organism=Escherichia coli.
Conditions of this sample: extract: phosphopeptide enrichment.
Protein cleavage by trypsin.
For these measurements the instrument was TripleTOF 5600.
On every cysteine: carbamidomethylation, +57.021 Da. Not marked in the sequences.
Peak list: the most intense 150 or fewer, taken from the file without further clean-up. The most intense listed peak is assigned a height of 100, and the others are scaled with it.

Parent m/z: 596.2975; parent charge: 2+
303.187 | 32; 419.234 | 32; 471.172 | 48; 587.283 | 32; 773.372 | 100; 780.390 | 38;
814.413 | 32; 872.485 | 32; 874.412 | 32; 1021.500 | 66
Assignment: VAFTPDEEVGK
Confidence: 90%
Not ruled out: n/a
Precursor error: -1.2 ppm | Backbone bonds with an ion: 3 of 10 | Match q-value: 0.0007 | Source protein: Peptidase T (pepT, P65804) | Observed mass: 1190.580 Da
Annotation: y7 773.372, y8 874.412, y9 1021.500, b4 419.234, parent-H2O++ 587.283, internal PDEE 471.172